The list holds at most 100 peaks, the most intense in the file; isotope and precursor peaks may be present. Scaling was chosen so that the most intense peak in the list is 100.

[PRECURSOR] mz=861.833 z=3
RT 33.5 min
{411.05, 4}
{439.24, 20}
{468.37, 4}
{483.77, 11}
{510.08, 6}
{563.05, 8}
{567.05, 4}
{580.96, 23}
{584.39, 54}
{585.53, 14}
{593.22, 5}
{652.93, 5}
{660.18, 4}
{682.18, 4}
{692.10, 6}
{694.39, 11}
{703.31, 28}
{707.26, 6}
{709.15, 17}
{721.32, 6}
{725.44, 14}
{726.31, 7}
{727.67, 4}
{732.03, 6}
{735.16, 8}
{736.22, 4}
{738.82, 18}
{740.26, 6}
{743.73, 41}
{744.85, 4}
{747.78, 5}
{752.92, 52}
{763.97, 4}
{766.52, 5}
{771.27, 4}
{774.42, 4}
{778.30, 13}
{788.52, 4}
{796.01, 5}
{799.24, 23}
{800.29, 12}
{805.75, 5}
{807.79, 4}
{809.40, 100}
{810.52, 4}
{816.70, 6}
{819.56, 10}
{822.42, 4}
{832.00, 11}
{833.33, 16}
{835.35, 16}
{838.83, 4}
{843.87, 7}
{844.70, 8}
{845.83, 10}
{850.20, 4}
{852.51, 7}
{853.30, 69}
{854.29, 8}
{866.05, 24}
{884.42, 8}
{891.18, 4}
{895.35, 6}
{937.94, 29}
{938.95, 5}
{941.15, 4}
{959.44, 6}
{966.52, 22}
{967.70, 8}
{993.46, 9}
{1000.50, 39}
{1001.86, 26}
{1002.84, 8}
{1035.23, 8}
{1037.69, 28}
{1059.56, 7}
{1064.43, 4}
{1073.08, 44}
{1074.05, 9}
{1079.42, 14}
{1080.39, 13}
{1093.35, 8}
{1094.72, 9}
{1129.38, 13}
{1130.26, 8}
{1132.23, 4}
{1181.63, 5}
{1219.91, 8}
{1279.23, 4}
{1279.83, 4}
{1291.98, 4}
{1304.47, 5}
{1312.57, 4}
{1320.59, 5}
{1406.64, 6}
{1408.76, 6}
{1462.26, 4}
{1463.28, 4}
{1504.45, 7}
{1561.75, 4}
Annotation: [(584.39, "y5"), (853.30, "y8"), (966.52, "y9"), (483.77, "y9 2+"), (1079.42, "y10"), (1408.76, "y13"), (740.26, "y14 2+"), (937.94, "y18 2+"), (1001.86, "y19 2+"), (1037.69, "y20 2+"), (1073.08, "y21 2+"), (1129.38, "y22 2+"), (799.24, "y23 3+"), (439.24, "b4"), (510.08, "b5"), (580.96, "b6"), (709.15, "b7"), (1304.47, "b13"), (652.93, "b13 2+"), (703.31, "b14 2+"), (752.92, "b15 2+"), (809.40, "b16 2+"), (866.05, "b17 2+"), (1000.50, "b20 2+"), (682.18, "y6-NH3"), (694.39, "b14-H2O 2+"), (743.73, "b15-H2O 2+"), (778.30, "a8"), (835.35, "y8-H2O or a9"), (585.53, "y5 isotope"), (854.29, "y8 isotope"), (967.70, "y9 isotope"), (1080.39, "y10 isotope")]
Likeliest peptide: STHIAAKPGQIAETVLLPGDPLRAK (99%)
Calculated mass: 2582.4544 Da
Share of listed intensity explained: 66%
Bonds covered: 14 of 24
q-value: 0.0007
Taxon: Trichococcus patagoniensis
Residues whose order the peaks leave open: S1-T2, P8-I11, P18-D20, P21-K25

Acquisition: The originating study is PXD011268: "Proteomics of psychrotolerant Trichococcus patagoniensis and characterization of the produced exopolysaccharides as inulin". Biological source: Trichococcus patagoniensis. The proteins underwent trypsin digestion. Instrument: LTQ Orbitrap; fragmentation: CID. MS2 resolution: low (0.5 m/z tolerance).